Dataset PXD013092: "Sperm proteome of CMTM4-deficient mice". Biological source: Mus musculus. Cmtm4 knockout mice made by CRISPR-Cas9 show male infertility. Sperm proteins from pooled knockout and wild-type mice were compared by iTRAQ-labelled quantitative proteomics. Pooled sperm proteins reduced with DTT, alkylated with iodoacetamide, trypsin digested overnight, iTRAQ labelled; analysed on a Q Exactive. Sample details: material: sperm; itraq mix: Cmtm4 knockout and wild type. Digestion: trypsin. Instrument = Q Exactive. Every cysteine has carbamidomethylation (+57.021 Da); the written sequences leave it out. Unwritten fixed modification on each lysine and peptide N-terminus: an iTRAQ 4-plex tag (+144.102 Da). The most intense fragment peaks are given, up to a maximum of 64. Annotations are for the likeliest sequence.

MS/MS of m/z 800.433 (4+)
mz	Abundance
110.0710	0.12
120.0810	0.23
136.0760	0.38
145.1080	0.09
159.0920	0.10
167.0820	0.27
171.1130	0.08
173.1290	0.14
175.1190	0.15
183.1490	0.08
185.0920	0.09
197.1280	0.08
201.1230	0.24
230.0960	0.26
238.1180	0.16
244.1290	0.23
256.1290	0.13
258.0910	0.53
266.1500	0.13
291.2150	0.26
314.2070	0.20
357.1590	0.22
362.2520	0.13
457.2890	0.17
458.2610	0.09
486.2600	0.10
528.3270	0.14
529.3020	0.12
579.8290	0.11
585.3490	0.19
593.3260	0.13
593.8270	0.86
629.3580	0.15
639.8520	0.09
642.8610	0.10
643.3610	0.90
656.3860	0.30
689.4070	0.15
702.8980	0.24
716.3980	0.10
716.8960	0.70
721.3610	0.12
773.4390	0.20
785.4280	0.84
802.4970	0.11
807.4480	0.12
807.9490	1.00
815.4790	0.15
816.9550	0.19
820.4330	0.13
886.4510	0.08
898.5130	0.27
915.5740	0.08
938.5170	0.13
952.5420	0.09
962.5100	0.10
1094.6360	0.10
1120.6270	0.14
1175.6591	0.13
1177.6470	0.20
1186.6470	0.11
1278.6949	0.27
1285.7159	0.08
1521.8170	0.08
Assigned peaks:
ion	m/z
y1+	175.1190
y6+	815.4790
y7+	952.5420
y9+	1120.6270
y10+	1177.6470
y11+	1278.6949
y11++	639.8520
y14+	1521.8170
y18++	962.5100
b3+	457.2890
b4+	528.3270
b5+	585.3490
b6+	656.3860
b7+	785.4280
b8+	898.5130
b10-H2O+	1094.6360
internal PSA-H2O	238.1180
internal GSV	244.1290
internal PSA	256.1290
H immonium	110.0710
F immonium	120.0810
Y immonium	136.0760
W immonium	159.0920
whole tag	145.1080
First choice: LAQAGAEILTYPSAFGSVTGPAHWEVLLR
Confidence in the match: confident
Modified residues: only the fixed ones; Chemical formula: C145[13C]3H228N37[15N]O41; Calculated monoisotopic mass: 3197.6995 Da; Backbone bonds with an ion: 14 of 28; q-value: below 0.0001; From protein: Deaminated glutathione amidase (Nit1, Q8VDK1); Protein's organism: Mus musculus; Measured neutral mass: 3197.703 Da; Residues whose order the peaks leave open: L1-Q3, L9-Y11, P12-F15, G16-V18, P21-A22, W24-L28